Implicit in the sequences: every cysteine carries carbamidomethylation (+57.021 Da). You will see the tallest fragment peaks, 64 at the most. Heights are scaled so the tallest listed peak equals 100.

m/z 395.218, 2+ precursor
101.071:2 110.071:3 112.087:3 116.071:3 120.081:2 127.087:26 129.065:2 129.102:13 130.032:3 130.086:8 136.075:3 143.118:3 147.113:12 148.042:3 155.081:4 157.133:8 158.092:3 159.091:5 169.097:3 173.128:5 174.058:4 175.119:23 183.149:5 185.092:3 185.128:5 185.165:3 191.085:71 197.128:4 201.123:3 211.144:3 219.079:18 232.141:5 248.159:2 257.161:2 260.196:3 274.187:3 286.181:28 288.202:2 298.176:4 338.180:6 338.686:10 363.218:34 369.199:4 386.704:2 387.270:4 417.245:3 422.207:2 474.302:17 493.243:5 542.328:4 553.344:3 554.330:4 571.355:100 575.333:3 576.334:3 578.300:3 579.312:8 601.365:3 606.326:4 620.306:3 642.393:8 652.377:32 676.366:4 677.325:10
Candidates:
1) M[Oxidation]APSLVR 99%
Modifications: oxidation on M1
Formula: C33H60N10O10S
Calculated monoisotopic mass: 788.4215 Da
Matched intensity: 59%
Backbone bonds with an ion: 6 of 6
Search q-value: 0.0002
Protein match: NAD(P)H-quinone oxidoreductase subunit K, chloroplastic (ndhK, P06410)
Annotation:
175.119: y1
274.187: y2
387.270: y3
474.302: y4
571.355: y5
286.181: y5 2+
642.393: y6
219.079: b2
158.092: y1-NH3
257.161: y2-NH3
553.344: y5-H2O
554.330: y5-NH3
155.081: b2-CH4SO
191.085: a2
363.218: precursor-CH4SO 2+
386.704: precursor-NH3 2+
169.097: internal AP
173.128: internal SL-CO
185.092: internal PS
201.123: internal SL
298.176: internal PSL
112.087: Imm-R-NH3

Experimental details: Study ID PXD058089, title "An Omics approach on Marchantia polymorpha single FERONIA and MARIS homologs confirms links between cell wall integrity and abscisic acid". Derived from Marchantia polymorpha. Experimental condition: run type: fraction series; material: thallus with rhizoids; pooled conditions: Tak-1, Tak-2, Mpfer-1, Mpmri-1; extract: strong cation exchange fractionation; fraction: SCX fraction 6. Digestion: trypsin. Instrument used: Q Exactive Plus. Fragmentation used: HCD.